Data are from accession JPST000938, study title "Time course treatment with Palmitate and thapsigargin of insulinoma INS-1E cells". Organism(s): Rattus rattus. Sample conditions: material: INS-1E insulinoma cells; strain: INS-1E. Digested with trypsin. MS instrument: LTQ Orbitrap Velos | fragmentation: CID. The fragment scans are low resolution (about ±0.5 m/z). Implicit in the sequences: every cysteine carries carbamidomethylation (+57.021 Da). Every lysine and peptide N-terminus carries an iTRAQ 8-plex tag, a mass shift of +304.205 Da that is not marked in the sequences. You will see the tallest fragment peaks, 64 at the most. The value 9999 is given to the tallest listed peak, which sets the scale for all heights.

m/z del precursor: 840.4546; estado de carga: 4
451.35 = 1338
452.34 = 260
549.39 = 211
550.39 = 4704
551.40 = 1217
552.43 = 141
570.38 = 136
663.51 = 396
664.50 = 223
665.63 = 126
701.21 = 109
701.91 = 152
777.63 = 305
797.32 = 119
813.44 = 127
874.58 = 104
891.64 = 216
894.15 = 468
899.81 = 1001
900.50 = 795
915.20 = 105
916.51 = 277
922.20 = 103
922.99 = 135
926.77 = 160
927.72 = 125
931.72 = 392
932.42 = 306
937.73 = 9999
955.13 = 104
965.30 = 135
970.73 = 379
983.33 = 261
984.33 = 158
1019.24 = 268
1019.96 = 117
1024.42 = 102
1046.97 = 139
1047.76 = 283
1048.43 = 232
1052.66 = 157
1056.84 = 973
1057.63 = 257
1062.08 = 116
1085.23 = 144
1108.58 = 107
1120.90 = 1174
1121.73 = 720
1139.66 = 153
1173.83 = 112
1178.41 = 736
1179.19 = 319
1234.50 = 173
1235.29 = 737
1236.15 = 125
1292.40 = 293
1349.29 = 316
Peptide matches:
* SLEEFNDVYLVTHLM(ox)GADLNNIVK, 0.90
Molecular formula: C136[13C]14H240N36[15N]2O46S | Calculated monoisotopic mass: 3357.7740 Da | Share of listed intensity explained: 38% | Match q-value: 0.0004 | From protein: Mitogen-activated protein kinase 14 (Mapk14, P70618) | Location: 95-118 | Precursor neutral mass: 3357.789 Da | Residues whose order the peaks leave open: S1-L14, G16-A17
Peaks accounted for: 451.35 (y1), 452.34 (y1 M+1), 550.39 (y2), 551.40 (y2 M+1), 663.51 (y3), 664.50 (y3 M+1), 777.63 (y4), 891.64 (y5), 970.73 (y15-H2O(2+)), 983.33 (b14(2+)), 1047.76 (b15-H2O(2+)), 1056.84 (b15(2+)), 1120.90 (b17(2+)), 1178.41 (b18(2+))